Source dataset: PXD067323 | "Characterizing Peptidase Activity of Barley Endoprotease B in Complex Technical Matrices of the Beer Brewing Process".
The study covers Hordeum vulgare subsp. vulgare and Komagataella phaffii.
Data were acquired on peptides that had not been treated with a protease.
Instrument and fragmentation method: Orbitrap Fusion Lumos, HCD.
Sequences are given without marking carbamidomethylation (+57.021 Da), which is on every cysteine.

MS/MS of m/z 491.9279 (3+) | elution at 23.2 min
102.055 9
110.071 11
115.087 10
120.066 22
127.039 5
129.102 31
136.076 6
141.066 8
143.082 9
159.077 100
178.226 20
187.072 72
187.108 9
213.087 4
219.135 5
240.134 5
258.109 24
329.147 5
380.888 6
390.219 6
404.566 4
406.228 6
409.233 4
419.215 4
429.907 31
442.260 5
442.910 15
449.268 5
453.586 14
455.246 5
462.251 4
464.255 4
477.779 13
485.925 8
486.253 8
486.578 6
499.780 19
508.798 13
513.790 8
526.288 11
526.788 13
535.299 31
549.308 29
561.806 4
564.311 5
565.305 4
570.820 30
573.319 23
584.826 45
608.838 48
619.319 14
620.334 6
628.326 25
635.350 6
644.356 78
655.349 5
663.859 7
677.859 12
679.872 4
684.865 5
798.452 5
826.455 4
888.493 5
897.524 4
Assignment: DAAAEKARQAKDVT
Confidence in the match: confident, 99%
Modifications: none; Precursor mass error: +2.4 ppm; Cleavages seen: 9 of 13; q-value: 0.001; From protein: Predicted protein (LOC123446525, F2ECH4); Protein positions: 206-219; Order not fixed by the main ion series: R8-D12
Annotation: 120.066 is y(1) | 219.135 is y(2) | 409.233 is y(7) 2+ | 888.493 is y(8) | 508.798 is y(9) 2+ | 573.319 is y(10) 2+ | 608.838 is y(11) 2+ | 406.228 is y(11) 3+ | 644.356 is y(12) 2+ | 429.907 is y(12) 3+ | 679.872 is y(13) 2+ | 453.586 is y(13) 3+ | 187.072 is b(2) | 258.109 is b(3) | 329.147 is b(4) | 628.326 is b(12) 2+ | 677.859 is b(13) 2+ | 102.055 is y(1)-H2O | 564.311 is y(10)-H2O 2+ | 635.350 is y(12)-H2O 2+ | 561.806 is b(11)-H2O 2+ | 619.319 is b(12)-H2O 2+ | 159.077 is a(2) | 485.925 is prec-H2O 3+ | 486.253 is prec-NH3 3+ | 115.087 is int AA-CO | 143.082 is int AA